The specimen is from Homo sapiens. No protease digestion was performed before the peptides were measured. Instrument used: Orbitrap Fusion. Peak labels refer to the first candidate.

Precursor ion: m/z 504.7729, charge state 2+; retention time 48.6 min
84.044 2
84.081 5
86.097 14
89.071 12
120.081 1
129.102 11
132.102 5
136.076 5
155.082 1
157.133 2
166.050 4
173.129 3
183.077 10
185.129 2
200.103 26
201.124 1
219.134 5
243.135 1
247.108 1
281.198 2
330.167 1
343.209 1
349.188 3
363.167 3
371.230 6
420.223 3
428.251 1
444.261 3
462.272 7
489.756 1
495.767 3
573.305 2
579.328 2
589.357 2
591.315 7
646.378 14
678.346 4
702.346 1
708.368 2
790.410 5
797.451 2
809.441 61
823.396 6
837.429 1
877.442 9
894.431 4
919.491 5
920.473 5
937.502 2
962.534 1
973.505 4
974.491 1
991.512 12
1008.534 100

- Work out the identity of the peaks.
  y1 (132.102), y2 (219.134), y5 (589.357), y6 (646.378), y7 (809.441), y8 (937.502), b2 (200.103), b3 (363.167), b7 (790.410), b8 (877.442), y2-H2O (201.124), y3-H2O (330.167), y8-H2O (919.491), y8-NH3 (920.473), b2-NH3 (183.077), precursor-H2O++ (495.767), precursor (1008.534), LE internal (243.135), YGK internal (349.188), KLE internal (371.230), GKLE internal (428.251), YGKL internal (462.272), immonium E-H2O (84.044), immonium K-NH3 (84.081), immonium L/I (86.097), immonium Y (136.076)

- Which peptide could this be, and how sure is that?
  AQYGKLESL
Reliability: 99%
Probably co-isolated: IADESFARV [z=2] - b2 (185.129), y5 (579.328), y6 (708.368), y7 (823.396), y8 (894.431)